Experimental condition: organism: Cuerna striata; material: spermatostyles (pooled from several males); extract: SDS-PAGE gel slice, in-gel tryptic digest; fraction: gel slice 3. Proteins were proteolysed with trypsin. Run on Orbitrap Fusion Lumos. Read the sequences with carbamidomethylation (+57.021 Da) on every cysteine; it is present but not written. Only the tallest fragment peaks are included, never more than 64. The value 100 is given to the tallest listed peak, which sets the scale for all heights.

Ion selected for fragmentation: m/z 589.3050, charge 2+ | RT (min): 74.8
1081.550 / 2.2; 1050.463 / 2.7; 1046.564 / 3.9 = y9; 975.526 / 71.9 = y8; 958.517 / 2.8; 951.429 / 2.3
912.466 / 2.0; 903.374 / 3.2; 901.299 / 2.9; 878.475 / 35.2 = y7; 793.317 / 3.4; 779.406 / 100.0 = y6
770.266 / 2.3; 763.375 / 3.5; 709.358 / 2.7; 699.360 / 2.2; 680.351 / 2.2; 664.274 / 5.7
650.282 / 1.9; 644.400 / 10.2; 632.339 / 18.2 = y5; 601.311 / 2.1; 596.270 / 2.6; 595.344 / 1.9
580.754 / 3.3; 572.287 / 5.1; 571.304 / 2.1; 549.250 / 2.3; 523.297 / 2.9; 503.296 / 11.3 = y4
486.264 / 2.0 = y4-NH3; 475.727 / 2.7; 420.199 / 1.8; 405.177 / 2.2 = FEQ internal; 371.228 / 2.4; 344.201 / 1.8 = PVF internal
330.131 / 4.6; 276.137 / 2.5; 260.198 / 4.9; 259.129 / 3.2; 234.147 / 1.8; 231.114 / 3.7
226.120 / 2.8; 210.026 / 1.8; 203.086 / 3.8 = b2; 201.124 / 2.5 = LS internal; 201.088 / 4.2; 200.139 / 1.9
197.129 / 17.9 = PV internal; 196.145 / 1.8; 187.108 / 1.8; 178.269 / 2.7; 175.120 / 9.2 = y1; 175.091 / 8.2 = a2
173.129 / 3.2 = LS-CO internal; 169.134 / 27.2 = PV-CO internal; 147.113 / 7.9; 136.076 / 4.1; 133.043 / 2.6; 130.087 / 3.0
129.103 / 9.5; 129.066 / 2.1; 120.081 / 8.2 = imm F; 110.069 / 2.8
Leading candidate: MAPVFEQLSR, probability 99%
Modifications: none | Error: -0.6 ppm | Backbone bonds with an ion: 7 of 9 | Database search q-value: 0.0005 | Protein: PITH domain-containing protein (g.15831, A0A1B6H2V4) | Position in protein: 39-48 | Order not fixed by the main ion series: Q7-S9